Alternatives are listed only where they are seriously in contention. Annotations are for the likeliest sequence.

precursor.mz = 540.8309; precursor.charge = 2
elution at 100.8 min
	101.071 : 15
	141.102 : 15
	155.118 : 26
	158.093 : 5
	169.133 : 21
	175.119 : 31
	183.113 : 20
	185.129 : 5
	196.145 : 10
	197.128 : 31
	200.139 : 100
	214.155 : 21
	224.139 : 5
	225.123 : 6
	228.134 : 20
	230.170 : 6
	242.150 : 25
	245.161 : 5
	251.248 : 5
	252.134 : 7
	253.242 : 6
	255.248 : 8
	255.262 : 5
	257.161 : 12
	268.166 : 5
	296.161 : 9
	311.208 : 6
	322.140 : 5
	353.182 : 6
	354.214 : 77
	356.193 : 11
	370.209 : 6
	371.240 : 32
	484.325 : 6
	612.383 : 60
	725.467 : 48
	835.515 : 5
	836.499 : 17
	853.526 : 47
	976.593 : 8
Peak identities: imm(Q) (101.071) | y1-NH3+ (158.093) | internal PV-CO (169.133) | y1+ (175.119) | internal LA (185.129) | internal PV (197.128) | a2+ (200.139) | internal IQ-CO (214.155) | b2+ (228.134) | internal IQ (242.150) | y2-NH3+ (257.161) | internal GLP (268.166) | y3-NH3+ (354.214) | b3+ (356.193) | internal QLAG (370.209) | y3+ (371.240) | y4+ (484.325) | y6+ (612.383) | y7+ (725.467) | y8-NH3+ (836.499) | y8+ (853.526)
Top candidate: NIQLAGLPVR - 0.99
Elemental formula: C48H85N15O13
Theoretical neutral mass: 1079.6451 Da
Explained intensity: 79%
Bonds covered: 6 of 9
Measured neutral mass: 1079.647 Da
Order not fixed by the main ion series: N1-I2, A5-G6, P8-V9

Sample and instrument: The sample analysed here came from Cyprinodon variegatus. Liver proteins extracted in urea/thiourea/CHAPS by sonication, acetone precipitated, trypsin digested, TMT10-plex labelled, pooled, high-pH reversed-phase fractionated into 8 fractions; nanoLC (EASY-nLC) ESI-MS/MS on LTQ Orbitrap Elite. The sample: run type: fraction series; material: liver; sex: male; TMT mix: 5 ethinyl estradiol 100 ng/L pools and 5 solvent control (DMSO) pools; time: 7 days exposure. Digest: trypsin. Instrument for these spectra: LTQ Orbitrap Elite.